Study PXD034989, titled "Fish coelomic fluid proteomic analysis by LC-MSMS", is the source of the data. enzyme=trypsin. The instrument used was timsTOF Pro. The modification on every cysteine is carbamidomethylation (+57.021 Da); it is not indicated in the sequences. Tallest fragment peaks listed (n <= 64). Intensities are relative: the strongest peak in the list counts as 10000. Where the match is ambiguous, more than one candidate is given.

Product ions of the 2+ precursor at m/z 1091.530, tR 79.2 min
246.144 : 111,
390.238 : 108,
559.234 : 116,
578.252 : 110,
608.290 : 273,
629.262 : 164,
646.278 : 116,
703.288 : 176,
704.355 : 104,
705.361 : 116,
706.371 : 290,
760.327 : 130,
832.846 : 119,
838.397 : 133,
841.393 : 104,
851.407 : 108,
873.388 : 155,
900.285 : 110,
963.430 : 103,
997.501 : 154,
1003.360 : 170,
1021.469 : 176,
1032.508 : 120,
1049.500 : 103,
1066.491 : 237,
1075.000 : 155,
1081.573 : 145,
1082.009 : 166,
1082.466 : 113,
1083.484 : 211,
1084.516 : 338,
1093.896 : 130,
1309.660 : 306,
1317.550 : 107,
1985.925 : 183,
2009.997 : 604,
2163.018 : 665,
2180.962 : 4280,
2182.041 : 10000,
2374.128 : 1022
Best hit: GDPSTTSGGIFIDDISLTETR 90%
Mods: none
Monoisotopic mass: 2181.0437 Da
Matched intensity: 53%
Bond coverage: 6 of 20
Order taken from the database: G1-D2, P3-T6, S7-G8, G9-I10, F11-I12, D13-I15, S16-R21
Interpreted peaks:
- 559.234: b6
- 703.288: b8
- 706.371: y6
- 873.388: b10
- 1049.500: y9
- 1309.660: y11
- 2009.997: y19
- 2182.041: precursor